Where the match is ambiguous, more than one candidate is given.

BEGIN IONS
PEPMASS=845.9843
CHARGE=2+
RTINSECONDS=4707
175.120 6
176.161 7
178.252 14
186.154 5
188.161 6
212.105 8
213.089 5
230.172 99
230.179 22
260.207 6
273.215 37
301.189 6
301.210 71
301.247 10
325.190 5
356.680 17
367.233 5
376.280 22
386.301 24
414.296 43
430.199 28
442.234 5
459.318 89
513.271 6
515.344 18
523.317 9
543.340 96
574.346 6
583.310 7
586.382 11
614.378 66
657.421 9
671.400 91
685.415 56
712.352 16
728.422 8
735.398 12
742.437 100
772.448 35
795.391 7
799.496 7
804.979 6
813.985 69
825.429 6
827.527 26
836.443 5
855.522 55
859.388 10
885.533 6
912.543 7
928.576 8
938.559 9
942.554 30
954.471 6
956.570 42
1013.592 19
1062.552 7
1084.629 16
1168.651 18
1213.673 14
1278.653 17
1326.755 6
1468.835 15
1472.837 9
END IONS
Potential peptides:
  (tmt)-AIEAAGITPDM(ox)K(tmt): 99%
PTMs: a TMT 6/10/11-plex tag on the N-terminus, oxidation on M11 and a TMT 6/10/11-plex tag on K12
Elemental formula: C68[13C]8H129N15[15N]2O23S
Precursor error: +9.7 ppm
Intensity explained: 81%
Assignments:
int. PD 213.089
tag ion 230.172
a1 273.215
b1 301.210
y1 376.280
a2 386.301
b2 414.296
y2-CH4SO 459.318
a3 515.344
y2 523.317
b3 543.340
y3-CH4SO 574.346
a4 586.382
b4 614.378
a5 657.421
y4-CH4SO 671.400
b5 685.415
y4 735.398
b6 742.437
y5-CH4SO 772.448
prec-CH4SO^2 813.985
a7 827.527
y5 836.443
b7 855.522
y6-CH4SO 885.533
a8 928.576
b8-H2O 938.559
y7-CH4SO 942.554
b8 956.570
y8-CH4SO 1013.592
y9-CH4SO 1084.629
b10 1168.651
y10-CH4SO 1213.673
y11-CH4SO 1326.755

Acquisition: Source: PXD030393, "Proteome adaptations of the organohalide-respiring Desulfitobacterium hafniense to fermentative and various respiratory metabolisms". Source organism: Desulfitobacterium hafniense DCB-2. Experimental condition: strain: DCB-2; material: cells; extract: OFF-Gel peptide fraction; fraction: 02. Digestion of the proteins employed trypsin. Which instrument and fragmentation? Orbitrap Fusion Lumos and HCD.